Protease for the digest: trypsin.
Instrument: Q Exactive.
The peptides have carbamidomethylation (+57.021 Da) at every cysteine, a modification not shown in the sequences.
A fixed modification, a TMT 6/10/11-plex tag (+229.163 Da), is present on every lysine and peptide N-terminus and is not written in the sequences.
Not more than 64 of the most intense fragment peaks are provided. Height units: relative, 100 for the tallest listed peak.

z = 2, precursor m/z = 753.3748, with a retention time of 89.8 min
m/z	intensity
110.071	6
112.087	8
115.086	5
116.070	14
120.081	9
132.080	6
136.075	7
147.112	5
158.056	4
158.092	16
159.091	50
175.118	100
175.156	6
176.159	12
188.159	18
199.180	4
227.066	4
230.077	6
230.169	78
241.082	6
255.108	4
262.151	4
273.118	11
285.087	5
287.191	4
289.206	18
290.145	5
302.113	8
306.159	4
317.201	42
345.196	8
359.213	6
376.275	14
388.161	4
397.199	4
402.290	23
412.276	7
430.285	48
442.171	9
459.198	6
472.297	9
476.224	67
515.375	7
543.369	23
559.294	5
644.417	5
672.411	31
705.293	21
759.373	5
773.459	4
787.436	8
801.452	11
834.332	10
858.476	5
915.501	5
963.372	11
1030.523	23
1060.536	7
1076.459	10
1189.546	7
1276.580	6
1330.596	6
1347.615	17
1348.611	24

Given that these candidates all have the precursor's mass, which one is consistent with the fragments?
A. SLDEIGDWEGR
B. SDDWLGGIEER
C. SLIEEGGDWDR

SLIEEGGDWDR, candidate C. Counting the matched b and y ions gives 6 for A, 3 for B and 16 for C.

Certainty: confident
Peak identities: 175.12 [y1]; 230.17 [cleaved tag]; 476.22 [y3]; 159.09 [immonium W]; 430.29 [b2]; 317.20 [b1]; 672.41 [b4]; 1030.52 [b8]; 402.29 [a2]; 543.37 [b3]; 705.29 [y6]; 289.21 [a1]; 158.09 [y1-NH3]; 801.45 [b5]; 273.12 [y2-NH3]; 963.37 [y8]; 834.33 [y7]; 1076.46 [y9]; 112.09 [immonium R-NH3]; 302.11 [int(DW)]; 412.28 [b2-H2O]; 515.38 [a3]; 1189.55 [y10]; 459.20 [y3-NH3]; 230.08 [int(GGD)]; 644.42 [a4]; 858.48 [b6]; 290.15 [y2]; 915.50 [b7]; 773.46 [a5]